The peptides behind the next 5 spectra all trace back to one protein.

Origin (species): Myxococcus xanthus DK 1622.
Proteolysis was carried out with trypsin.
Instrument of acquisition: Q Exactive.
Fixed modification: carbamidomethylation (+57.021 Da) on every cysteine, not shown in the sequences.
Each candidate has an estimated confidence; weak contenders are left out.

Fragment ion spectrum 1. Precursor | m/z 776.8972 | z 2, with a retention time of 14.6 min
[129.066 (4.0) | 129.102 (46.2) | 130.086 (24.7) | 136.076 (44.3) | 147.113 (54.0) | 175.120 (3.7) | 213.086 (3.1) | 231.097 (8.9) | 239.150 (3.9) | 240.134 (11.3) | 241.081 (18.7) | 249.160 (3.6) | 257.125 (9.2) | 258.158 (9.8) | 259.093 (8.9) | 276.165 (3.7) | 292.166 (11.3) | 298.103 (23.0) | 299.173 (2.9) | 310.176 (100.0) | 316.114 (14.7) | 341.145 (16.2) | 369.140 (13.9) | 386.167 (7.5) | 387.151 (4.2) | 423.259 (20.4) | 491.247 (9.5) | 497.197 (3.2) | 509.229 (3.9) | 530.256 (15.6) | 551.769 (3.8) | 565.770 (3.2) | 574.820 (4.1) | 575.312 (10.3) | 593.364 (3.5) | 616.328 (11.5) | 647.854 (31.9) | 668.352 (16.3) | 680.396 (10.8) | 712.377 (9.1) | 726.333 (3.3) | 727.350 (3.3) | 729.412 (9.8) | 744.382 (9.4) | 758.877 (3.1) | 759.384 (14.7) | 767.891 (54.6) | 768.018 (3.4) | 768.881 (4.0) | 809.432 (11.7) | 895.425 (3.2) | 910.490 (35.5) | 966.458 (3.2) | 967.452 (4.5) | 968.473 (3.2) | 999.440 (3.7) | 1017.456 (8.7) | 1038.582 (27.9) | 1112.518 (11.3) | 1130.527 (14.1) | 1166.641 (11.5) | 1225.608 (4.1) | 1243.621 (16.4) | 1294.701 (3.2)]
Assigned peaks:
- 147.11: y1 +K
- 310.18: y2 +Y
- 423.26: y3 +I
- 593.36: y5 +GL
- 680.40: y6 +S
- 809.43: y7 +E
- 910.49: y8 +T
- 1038.58: y9 +K
- 1166.64: y10 +Q
- 1294.70: y12 +GA
- 647.85: y12^2+
- 712.38: y13^2+ +E
- 259.09: b2 +EE
- 316.11: b3 +G
- 387.15: b4 +A
- 1017.46: b10
- 509.23: b10^2+
- 1130.53: b11 +L
- 565.77: b11^2+
- 1243.62: b12 +I
- 129.10: y1-18
- 130.09: y1-17
- 292.17: y2-18
- 574.82: y10-18^2+
- 575.31: y10-17^2+
- 241.08: b2-18
- 298.10: b3-18
- 369.14: b4-18
- 497.20: b5-18
- 726.33: b7-18
- 999.44: b10-18
- 1112.52: b11-18
- 1225.61: b12-18
- 231.10: a2
- 767.89: precursor-18^2+
- 129.07: int. GA
- 257.13: int. GAQ
- 386.17: int. EGAQ
- 136.08: imm Y
Candidates:
  EEGAQKTESGLIYK [high]

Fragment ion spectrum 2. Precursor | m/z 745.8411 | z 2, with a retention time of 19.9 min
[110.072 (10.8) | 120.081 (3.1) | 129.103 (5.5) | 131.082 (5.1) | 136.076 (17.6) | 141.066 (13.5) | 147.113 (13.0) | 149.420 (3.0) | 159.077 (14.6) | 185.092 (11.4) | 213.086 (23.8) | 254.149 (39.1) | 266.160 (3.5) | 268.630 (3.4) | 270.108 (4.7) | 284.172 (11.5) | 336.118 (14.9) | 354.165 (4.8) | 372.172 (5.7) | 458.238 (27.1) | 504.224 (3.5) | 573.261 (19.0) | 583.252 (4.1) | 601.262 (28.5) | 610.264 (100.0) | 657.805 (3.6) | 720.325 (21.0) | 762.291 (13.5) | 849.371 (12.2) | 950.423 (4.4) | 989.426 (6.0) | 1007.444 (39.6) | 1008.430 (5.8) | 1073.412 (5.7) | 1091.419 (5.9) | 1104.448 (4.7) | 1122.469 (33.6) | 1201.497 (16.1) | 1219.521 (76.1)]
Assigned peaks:
- 147.11: y1 +K
- 284.17: y2 +H
- 458.24: y4 +SS
- 573.26: y5 +D
- 720.33: y6 +F
- 849.37: y7 +E
- 950.42: y8 +T
- 1007.44: y9 +G
- 504.22: y9^2+
- 1122.47: y10 +D
- 1219.52: y11 +P
- 610.26: y11^2+
- 159.08: b2 +GT
- 129.10: y1-18
- 266.16: y2-18
- 989.43: y9-18
- 1104.45: y10-18
- 601.26: y11-18^2+
- 657.81: y12-18^2+
- 141.07: b2-18
- 254.15: b3-18
- 131.08: a2
- 185.09: int. PD-28
- 213.09: int. PD
- 270.11: int. PDG
- 110.07: imm H
- 120.08: imm F
Candidates:
  GTLPDGTEFDSSHK [high]

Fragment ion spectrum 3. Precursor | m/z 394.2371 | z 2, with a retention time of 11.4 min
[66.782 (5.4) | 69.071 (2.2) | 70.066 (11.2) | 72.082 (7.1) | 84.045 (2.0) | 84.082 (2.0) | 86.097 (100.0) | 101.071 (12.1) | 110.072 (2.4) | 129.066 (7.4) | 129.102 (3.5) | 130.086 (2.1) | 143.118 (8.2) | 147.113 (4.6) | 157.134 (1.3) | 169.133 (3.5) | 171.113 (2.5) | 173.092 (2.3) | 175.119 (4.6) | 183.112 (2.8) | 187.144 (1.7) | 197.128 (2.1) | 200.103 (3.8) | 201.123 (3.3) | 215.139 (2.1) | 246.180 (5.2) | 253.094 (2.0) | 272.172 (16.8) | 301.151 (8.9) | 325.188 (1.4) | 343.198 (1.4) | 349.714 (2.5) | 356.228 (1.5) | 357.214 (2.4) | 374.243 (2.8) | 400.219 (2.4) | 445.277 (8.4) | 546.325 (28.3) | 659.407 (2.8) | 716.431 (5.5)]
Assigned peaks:
- 147.11: y1 +K
- 246.18: y2 +V
- 374.24: y3 +Q
- 445.28: y4 +A
- 546.33: y5 +T
- 659.41: y6 +I
- 716.43: y7 +G
- 129.07: b2 +AG
- 343.20: b4 +IT
- 129.10: y1-18
- 130.09: y1-17
- 356.23: y3-18
- 357.21: y3-17
- 349.71: y7-18^2+
- 325.19: b4-18
- 101.07: a2
- 143.12: int. GI-28
- 171.11: int. GI
- 173.09: int. TA
- 187.14: int. IT-28
- 197.13: int. IT-18
- 200.10: int. AQ
- 215.14: int. IT
- 301.15: int. TAQ
- 400.22: int. TAQV
- 72.08: imm V
- 84.05: imm Q-17
- 84.08: imm K-17
- 86.10: imm L/I
Candidates:
  AGITAQVK [high]

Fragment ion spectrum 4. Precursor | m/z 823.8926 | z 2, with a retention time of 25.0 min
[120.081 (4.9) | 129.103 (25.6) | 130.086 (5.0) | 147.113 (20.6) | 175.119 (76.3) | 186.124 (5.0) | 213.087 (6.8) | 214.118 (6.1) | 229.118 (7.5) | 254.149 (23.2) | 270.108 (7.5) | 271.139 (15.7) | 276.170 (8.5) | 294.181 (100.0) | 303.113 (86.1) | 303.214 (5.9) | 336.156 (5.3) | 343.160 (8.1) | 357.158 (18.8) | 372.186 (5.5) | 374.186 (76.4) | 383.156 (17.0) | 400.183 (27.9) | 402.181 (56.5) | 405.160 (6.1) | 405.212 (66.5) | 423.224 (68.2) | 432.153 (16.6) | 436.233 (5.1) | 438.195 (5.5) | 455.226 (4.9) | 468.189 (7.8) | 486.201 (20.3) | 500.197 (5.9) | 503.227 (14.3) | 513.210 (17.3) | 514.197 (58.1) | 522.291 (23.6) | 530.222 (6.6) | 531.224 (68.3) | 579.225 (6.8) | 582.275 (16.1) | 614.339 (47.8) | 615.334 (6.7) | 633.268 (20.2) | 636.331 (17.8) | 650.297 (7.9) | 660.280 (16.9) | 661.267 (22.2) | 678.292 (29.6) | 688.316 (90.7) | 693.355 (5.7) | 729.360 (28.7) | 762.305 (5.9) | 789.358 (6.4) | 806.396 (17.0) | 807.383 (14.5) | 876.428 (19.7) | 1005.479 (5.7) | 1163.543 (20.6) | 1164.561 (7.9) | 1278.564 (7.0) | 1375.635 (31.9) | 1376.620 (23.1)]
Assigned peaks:
- 175.12: y1 +R
- 303.21: y2 +K
- 614.34: y5 +SSH
- 729.36: y6 +D
- 876.43: y7 +F
- 1005.48: y8 +E
- 1163.54: y10 +GT
- 582.28: y10^2+
- 1278.56: y11 +D
- 1375.64: y12 +P
- 688.32: y12^2+
- 254.15: b3-18
- 270.11: int. PDG
- 500.20: int. PDGTE
- 120.08: imm F
Candidates:
  GTLPDGTEFDSSHKR [high]

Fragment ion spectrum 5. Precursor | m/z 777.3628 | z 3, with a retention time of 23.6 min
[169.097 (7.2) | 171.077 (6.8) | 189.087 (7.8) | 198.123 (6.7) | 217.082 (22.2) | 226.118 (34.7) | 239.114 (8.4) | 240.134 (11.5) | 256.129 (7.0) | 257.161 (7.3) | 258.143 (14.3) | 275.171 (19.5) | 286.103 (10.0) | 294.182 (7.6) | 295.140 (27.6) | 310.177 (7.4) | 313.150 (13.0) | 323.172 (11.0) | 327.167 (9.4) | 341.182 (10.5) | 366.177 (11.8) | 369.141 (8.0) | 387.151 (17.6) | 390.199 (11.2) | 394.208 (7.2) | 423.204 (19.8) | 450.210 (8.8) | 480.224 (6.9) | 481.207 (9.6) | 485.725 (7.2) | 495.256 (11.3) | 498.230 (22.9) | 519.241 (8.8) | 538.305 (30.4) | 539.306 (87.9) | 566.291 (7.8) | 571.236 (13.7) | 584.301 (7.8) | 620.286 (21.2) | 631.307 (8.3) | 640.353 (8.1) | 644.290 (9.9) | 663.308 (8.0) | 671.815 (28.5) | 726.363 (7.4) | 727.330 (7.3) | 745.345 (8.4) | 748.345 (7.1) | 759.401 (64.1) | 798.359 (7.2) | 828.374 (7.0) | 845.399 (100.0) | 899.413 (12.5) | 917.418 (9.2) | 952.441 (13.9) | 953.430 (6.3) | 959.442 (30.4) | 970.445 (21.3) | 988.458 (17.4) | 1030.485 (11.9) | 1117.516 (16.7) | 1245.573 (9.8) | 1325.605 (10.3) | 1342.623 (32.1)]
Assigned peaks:
- 275.17: y2 +QK
- 390.20: y3 +D
- 519.24: y4 +E
- 620.29: y5 +T
- 748.35: y6 +Q
- 845.40: y7 +P
- 423.20: y7^2+
- 959.44: y8 +N
- 480.22: y8^2+
- 1030.49: y9 +A
- 1117.52: y10 +S
- 1245.57: y12 +GA
- 1342.62: y13 +P
- 671.82: y13^2+
- 217.08: b2 +TD
- 644.29: b7
- 745.35: b8 +T
- 917.42: b10 +AT
- 988.46: b11 +A
- 257.16: y2-18
- 258.14: y2-17
- 828.37: y7-17
- 1325.61: y13-17
- 663.31: y13-17^2+
- 286.10: b3-18
- 387.15: b4-18
- 727.33: b8-18
- 798.36: b9-18
- 899.41: b10-18
- 970.45: b11-18
- 189.09: a2
- 169.10: int. PA
- 198.12: int. PQ-28
- 226.12: int. PQ
- 240.13: int. PAA
- 313.15: int. PGAS
- 327.17: int. PQT
- 341.18: int. TPAA
- 498.23: int. PGASAN
- 571.24: int. PQTED
Candidates:
  TDSTPAATATAPGASANPQTEDQK [high]

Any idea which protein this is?
Peptidyl-prolyl cis-trans isomerase (MXAN_7110, Q1CWK0).

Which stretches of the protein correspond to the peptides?
TDSTPAATATAPGASANPQTEDQK (22-45), AGITAQVK (73-80), EEGAQKTESGLIYK (124-137), GTLPDGTEFDSSHK (159-172), GTLPDGTEFDSSHKR (159-173).

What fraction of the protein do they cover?
That is 61 of 259 residues, so 24%.